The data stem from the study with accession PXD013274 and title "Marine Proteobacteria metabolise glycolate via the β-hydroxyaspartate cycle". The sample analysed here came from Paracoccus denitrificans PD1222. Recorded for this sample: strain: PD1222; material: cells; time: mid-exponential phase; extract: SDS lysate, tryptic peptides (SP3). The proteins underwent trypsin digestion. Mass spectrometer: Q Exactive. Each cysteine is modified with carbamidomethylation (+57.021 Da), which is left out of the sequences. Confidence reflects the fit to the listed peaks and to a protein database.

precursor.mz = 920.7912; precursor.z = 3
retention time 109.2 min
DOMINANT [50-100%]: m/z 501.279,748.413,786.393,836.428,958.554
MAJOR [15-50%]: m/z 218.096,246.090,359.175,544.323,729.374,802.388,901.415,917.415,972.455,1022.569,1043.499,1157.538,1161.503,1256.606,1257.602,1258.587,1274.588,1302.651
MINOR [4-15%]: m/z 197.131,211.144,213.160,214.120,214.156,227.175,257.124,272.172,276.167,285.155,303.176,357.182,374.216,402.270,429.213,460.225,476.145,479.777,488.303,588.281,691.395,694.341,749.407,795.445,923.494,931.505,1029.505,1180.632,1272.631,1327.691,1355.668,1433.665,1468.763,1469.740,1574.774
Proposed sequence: VLSGHSTLQVSAFMDNDPLGFGLAQR
Confidence in the match: good, 90%
Mods: none | Elemental formula: C121H190N34O38S | Precursor mass error: -6.6 ppm | Share of listed intensity explained: 25% | Bonds covered: 13 of 25 | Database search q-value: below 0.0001 | Protein's organism: Paracoccus denitrificans
Annotation: 213.160 = b2, 303.176 = y2, 357.182 = y3-NH3, 374.216 = y3, 476.145 = int MDND, 479.777 = y9²⁺, 544.323 = y5, 691.395 = y6, 748.413 = y7, 795.445 = b8, 923.494 = b9, 958.554 = y9, 1022.569 = b10, 1180.632 = b12, 1302.651 = y12, 1327.691 = b13, 1433.665 = y13
Likely co-fragmented peptide: NMITGAAQM(+15.99)DGAILVVNAADGPMPQTR (3+), giving 246.090 = b2, 276.167 = y2, 359.175 = b3, 460.225 = b4, 501.279 = y4, 588.281 = b6, 729.374 = y6, 786.393 = y7, 972.455 = y9, 1043.499 = y10, 1157.538 = y11, 1256.606 = y12, 1468.763 = y14